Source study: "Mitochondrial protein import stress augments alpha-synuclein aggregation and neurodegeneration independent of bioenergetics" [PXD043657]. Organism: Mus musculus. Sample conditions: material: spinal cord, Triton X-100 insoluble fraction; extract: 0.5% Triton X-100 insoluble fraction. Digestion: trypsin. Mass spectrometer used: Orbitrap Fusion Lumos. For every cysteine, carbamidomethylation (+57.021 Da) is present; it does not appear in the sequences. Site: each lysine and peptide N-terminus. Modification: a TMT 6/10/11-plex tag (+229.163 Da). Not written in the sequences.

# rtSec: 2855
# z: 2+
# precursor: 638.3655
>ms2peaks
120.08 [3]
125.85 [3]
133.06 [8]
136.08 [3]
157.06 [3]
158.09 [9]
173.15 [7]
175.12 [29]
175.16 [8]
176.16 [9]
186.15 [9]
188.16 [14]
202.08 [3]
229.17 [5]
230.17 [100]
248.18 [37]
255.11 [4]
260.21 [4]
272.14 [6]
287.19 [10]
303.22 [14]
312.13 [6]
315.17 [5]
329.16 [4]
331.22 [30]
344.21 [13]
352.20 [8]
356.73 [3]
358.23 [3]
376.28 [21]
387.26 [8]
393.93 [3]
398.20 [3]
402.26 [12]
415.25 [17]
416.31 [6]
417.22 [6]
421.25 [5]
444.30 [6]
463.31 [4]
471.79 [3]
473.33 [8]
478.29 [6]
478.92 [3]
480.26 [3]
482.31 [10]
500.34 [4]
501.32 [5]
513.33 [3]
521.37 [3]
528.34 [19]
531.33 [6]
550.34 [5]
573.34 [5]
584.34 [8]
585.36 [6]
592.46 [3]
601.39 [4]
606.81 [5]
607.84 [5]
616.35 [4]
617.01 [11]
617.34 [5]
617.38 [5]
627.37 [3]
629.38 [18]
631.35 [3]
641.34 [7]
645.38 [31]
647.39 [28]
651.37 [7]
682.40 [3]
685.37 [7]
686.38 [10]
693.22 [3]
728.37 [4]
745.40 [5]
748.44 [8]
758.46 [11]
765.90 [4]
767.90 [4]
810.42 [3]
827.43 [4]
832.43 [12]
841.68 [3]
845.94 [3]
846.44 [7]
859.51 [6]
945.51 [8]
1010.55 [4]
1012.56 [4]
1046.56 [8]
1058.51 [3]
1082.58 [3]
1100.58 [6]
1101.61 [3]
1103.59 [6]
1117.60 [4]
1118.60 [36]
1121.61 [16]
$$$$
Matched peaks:
- y1 +R, 175.12
- y4 +AGN, 417.22
- y6 +IT, 631.35
- y7 +N, 745.40
- y8 +S, 832.43
- y9 +I, 945.51
- b1 +T, 331.22
- b2 +I, 444.30
- b3 +S, 531.33
- b4 +N, 645.38
- b5 +I, 758.46
- b6 +T, 859.51
- b9 +AGN, 1101.61
- y1-NH3, 158.09
- y2-NH3, 272.14
- y3-NH3, 329.16
- y7-NH3, 728.37
- b3-H2O, 513.33
- b4-H2O, 627.37
- a1, 303.22
- a2, 416.31
- a4, 617.38
- int. ISN, 315.17
- cleaved tag, 230.17
Proposed peptides:
1. TISNITAGNR | 99%
Modified residues: only the fixed ones | Monoisotopic mass: 1274.7146 Da | Cleavages seen: 7 of 9 | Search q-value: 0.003 | Measured neutral mass: 1274.716 Da | Cleavage: one end was not made by the enzyme | Residues the ladder does not order: A7-N9